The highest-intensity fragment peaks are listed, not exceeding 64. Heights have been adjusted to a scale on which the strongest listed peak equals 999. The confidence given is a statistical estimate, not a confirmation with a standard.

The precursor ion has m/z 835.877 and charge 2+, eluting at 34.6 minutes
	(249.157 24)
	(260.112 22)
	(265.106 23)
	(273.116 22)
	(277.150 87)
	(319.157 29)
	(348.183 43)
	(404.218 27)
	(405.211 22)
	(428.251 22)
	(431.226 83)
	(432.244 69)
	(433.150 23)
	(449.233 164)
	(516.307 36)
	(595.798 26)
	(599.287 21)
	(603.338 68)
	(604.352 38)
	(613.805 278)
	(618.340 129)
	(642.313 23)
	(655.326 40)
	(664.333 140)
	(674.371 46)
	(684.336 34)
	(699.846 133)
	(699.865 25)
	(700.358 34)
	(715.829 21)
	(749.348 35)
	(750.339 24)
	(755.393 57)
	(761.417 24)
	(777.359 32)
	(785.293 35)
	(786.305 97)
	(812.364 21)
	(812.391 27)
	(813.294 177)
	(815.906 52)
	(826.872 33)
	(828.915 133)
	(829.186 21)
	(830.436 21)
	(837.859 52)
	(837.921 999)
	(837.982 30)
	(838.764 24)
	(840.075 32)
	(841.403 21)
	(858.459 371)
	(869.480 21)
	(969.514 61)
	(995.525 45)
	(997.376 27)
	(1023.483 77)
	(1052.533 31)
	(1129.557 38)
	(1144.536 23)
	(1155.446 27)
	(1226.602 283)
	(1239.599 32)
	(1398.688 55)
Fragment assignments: {"858.459": "y(8)", "813.294": "b(7)", "603.338": "y(5)", "674.371": "y(6)", "995.525": "y(9)", "516.307": "y(4)", "749.348": "y(14)^2", "785.293": "a(7)", "826.872": "parent-18^2", "1052.533": "y(10)", "1155.446": "b(11)", "997.376": "b(9)", "761.417": "y(7)", "433.150": "b(3)", "273.116": "y(2)-17"}
Candidate sequences:
  (ac)-MMQGEGHPSASLIDR (almost certain, 99%)
Elemental formula: C68H111N21O24S2 | Theoretical neutral mass: 1669.7552 Da | Matched intensity: 21% | Bond coverage: 9 of 14 | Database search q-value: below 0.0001 | Neutral mass: 1669.739 Da | Residues the ladder does not order: M2-Q3, G4-E5, L12-R15

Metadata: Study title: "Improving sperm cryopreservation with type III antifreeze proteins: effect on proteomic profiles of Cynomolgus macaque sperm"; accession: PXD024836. The sample: organism: Macaca fascicularis; material: sperm. Proteins were subjected to digestion with trypsin. Acquisition instrument: timsTOF Pro.